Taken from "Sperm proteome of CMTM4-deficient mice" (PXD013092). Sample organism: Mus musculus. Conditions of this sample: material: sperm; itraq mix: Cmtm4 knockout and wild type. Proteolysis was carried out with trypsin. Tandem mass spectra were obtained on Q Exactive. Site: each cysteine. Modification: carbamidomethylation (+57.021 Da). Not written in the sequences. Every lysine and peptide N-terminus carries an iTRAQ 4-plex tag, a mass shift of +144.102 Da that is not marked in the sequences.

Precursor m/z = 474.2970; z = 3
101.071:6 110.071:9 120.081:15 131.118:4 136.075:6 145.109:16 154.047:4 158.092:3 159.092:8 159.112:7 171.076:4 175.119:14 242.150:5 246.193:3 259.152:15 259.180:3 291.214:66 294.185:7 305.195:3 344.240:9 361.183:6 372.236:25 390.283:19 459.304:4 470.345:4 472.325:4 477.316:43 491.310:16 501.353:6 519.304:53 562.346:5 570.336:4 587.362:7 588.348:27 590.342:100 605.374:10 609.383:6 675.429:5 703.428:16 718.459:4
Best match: NIFAILQSVK - 0.99
Formula: C61[13C]6H113N15[15N]2O16 | Precursor mass error: -0.1 ppm | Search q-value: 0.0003 | Protein: Parafibromin (Cdc73, Q8JZM7) | Protein positions: 248-257
Fragment annotation:
590.34  b4
291.21  y1
519.30  b3
477.32  y3
588.35  y4-NH3
372.24  b2
390.28  y2
703.43  b5
491.31  a3
145.11  intact tag
120.08  imm F
259.15  b1
605.37  y4
344.24  a2
294.19  y4-H2O 2+
587.36  y4-H2O
101.07  imm Q
242.15  LQ internal
562.35  a4
675.43  a5
459.30  y3-H2O
718.46  y5